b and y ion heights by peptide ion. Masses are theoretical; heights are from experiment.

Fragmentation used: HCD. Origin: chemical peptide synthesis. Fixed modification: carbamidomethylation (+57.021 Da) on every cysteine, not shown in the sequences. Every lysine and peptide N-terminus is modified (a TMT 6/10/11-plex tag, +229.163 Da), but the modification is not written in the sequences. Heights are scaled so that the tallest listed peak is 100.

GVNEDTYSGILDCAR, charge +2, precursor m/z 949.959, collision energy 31
175.119 22 y1+
246.156 5 y2+
287.192 13 b1+
386.260 25 b2+
406.187 100 y3+
500.303 12 b3+
521.214 5 y4+
629.346 17 b4+
744.373 75 b5+
804.403 9 y7+
845.420 15 b6+
891.435 14 y8+
1008.484 16 b7+
1054.499 11 y9+
1095.516 10 b8+
1152.537 17 b9+
1155.546 70 y10+
1265.621 26 b10+
1270.573 18 y11+
1378.705 13 b11+
1399.616 4 y12+
1493.732 68 b12+
1513.659 24 y13+
1612.727 4 y14+
1653.763 4 b13+
1724.800 8 b14+

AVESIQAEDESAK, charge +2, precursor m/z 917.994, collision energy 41
301.207 100 b1+
376.276 44 y1+
400.276 50 b2+
447.313 21 y2+
529.318 71 b3+
534.345 27 y3+
616.350 78 b4+
663.387 27 y4+
729.434 24 b5+
778.414 13 y5+
857.493 24 b6+
907.457 8 y6+
928.530 6 b7+
978.494 12 y7+
1057.573 4 b8+
1106.553 5 y8+
1172.600 7 b9+
1219.637 2 y9+
1301.642 3 b10+
1306.669 3 y10+
1388.674 1 b11+
1435.711 2 y11+

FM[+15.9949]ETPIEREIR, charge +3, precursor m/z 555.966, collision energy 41
175.119 72 y1+
287.177 27 y4++
288.203 100 y2+
351.698 3 y5++
377.239 31 b1+
417.246 12 y3+
456.767 59 y7++
507.291 38 y8++
524.274 14 b2+
571.812 9 y9++
573.347 6 y4+
625.326 13 b8++
645.330 2 y10++
653.317 13 b3+
689.847 1 b9++
702.389 6 y5+
754.364 7 b4+
815.473 2 y6+
912.526 9 y7+
1013.574 2 y8+
1142.616 1 y9+

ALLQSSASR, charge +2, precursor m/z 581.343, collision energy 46
175.119 87 y1+
262.151 11 y2+
301.207 85 b1+
333.188 8 y3+
414.291 100 b2+
420.220 11 y4+
507.252 11 y5+
527.375 76 b3+
635.311 12 y6+
655.434 32 b4+
742.466 13 b5+
748.395 16 y7+
829.498 7 b6+
861.479 13 y8+

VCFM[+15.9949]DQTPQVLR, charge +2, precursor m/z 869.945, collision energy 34
175.119 47 y1+
288.203 7 y2+
329.239 67 b1+
489.269 33 b2+
612.383 47 y5+
636.338 13 b3+
713.430 13 y6+
841.489 100 y7+
898.400 20 b5+
956.516 13 y8+
1127.506 13 b7+

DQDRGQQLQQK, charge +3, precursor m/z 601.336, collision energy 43
345.197 70 b1+
372.696 24 b4++
376.276 100 y1+
401.206 16 b5++
465.236 20 b6++
473.256 29 b2+
504.334 86 y2+
529.265 36 b7++
585.807 18 b8++
588.283 80 b3+
607.862 69 y8++
632.393 61 y3+
649.836 33 b9++
713.865 22 b10++
729.405 62 y10++
745.477 40 y4+
801.405 18 b5+
1058.616 18 y7+
1298.665 13 b9+

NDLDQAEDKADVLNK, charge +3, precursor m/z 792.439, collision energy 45
344.213 31 b1+
376.276 36 y1+
459.240 100 b2+
490.319 32 y2+
572.324 17 b3+
603.403 19 y3+
623.400 7 y7++
687.351 84 b4+
702.471 22 y4+
744.391 3 b9++
815.410 25 b5+
817.498 10 y5+
837.423 13 b11++
886.447 11 b6+
888.535 8 y6+
1015.489 7 b7+
1130.516 18 b8+